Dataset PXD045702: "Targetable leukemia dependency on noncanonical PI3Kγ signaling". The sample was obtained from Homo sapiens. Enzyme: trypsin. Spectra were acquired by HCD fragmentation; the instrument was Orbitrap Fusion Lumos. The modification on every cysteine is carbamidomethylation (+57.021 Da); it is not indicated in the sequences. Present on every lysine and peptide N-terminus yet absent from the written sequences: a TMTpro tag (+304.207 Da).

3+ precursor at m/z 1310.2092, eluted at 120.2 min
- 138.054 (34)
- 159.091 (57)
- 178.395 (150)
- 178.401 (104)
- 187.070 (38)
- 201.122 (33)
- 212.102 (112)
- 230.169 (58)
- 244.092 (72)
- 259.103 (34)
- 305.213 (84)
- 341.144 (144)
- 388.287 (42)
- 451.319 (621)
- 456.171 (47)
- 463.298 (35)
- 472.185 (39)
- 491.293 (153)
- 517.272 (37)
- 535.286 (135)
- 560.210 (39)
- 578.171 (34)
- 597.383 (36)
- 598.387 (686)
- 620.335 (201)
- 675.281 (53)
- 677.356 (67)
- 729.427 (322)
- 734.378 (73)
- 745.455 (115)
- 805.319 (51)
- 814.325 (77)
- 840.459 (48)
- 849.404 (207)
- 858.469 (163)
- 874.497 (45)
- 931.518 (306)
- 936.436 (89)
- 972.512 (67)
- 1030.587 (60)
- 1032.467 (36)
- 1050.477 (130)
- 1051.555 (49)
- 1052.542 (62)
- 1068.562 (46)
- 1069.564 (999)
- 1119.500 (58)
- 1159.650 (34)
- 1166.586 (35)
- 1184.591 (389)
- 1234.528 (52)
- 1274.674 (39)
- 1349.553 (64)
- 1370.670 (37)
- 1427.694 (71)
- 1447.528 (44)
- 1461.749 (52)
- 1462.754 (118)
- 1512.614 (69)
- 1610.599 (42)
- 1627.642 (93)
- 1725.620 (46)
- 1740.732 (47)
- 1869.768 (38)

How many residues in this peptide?
Peptide length = 28 residues.

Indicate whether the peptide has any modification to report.
Yes. Modification(s): phosphorylation on S8.

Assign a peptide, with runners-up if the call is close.
1. WEGGDSNS(ph)DDYDLESDMSNGWDPNEMFK - near certain, 99%

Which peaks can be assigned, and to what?
1069.564 = y_6 | 598.387 = y_2 | 451.319 = y_1 | 1184.591 = y_7 | 729.427 = y_3 | 849.404 = b_5 | 620.335 = b_2 | 858.469 = y_4 | 491.293 = b_1 | 341.144 = internal-PNE | 535.286 = y_6²⁺ | 1050.477 = b_7 | 212.102 = internal-PN | 1627.642 = b_12-H3PO4 | 936.436 = b_6 | 305.213 = tag ion | 734.378 = b_4 | 244.092 = internal-NE | 1427.694 = y_9 | 1512.614 = b_11-H3PO4 | 972.512 = y_5 | 677.356 = b_3 | 1349.553 = b_10-H3PO4 | 1052.542 = y_6-NH3 | 1119.500 = b_8-H3PO4 | 159.091 = immonium W | 1234.528 = b_9-H3PO4 | 1051.555 = y_6-H2O | 840.459 = y_4-H2O | 456.171 = internal-DPNE | 1740.732 = b_13-H3PO4 | 1725.620 = b_12 | 1447.528 = b_10 | 1610.599 = b_11 | 472.185 = internal-PNEM | 187.070 = internal-EG | 1869.768 = b_14-H3PO4 | 1370.670 = y_8 | 1032.467 = b_7-H2O | 463.298 = a_1 | 1166.586 = y_7-H2O | 259.103 = internal-SNG